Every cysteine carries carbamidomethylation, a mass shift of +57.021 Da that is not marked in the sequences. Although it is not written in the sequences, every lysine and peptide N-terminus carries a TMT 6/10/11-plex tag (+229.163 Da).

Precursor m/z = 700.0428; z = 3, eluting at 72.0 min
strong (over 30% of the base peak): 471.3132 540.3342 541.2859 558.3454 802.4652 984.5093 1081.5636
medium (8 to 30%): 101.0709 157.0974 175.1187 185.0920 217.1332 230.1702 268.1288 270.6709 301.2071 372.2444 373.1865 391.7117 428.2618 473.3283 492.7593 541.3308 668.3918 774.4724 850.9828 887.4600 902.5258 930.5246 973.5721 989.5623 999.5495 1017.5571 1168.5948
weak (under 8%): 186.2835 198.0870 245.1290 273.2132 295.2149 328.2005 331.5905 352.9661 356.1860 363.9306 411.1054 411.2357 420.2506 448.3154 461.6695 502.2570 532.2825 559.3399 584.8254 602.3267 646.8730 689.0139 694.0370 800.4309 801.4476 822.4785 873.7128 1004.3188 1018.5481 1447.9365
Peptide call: AAVSPFQSPPSTPSSPGVR
Match probability: 99%
Modified residues: only the fixed ones | Elemental formula: C90[13C]4H149N24[15N]O29 | Theoretical neutral mass: 2097.1058 Da | Error: +0.4 ppm | Share of listed intensity explained: 79% | Bond coverage: 13 of 18 | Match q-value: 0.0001 | Protein: RCSD domain containing 1 (RCSD1, A0ABI7WGC5) | Location: 154-172 | Protein's organism: Felis catus | Residues whose order the peaks leave open: P5-F6, T12-P13, P16-V18
Peak identities: b4+ at 558.3454, y10+ at 984.5093, y11++ at 541.2859, y11+ at 1081.5636, b4-H2O+ at 540.3342, b3+ at 471.3132, b6+ at 802.4652, b8+ at 1017.5571, y12+ at 1168.5948, y9+ at 887.4600, b2+ at 372.2444, b7+ at 930.5246, whole tag at 230.1702, a6+ at 774.4724, b1+ at 301.2071, y1+ at 175.1187, internal GV at 157.0974, y4+ at 428.2618, internal SP at 185.0920, internal PF-CO at 217.1332, y8-H2O++ at 391.7117, a7+ at 902.5258, b8-H2O+ at 999.5495, imm(Q) at 101.0709, a8+ at 989.5623, internal PFQ at 373.1865, y10++ at 492.7593, y6+ at 602.3267, parent-H2O+++ at 694.0370, y8+ at 800.4309, y11-H2O++ at 532.2825, internal PF at 245.1290, y4-NH3+ at 411.2357, a1+ at 273.2132

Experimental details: Organism: Felis catus. Conditions of this sample: material: kidney medulla. The enzyme used for digestion was trypsin. Note that the instrument was Orbitrap Fusion Lumos.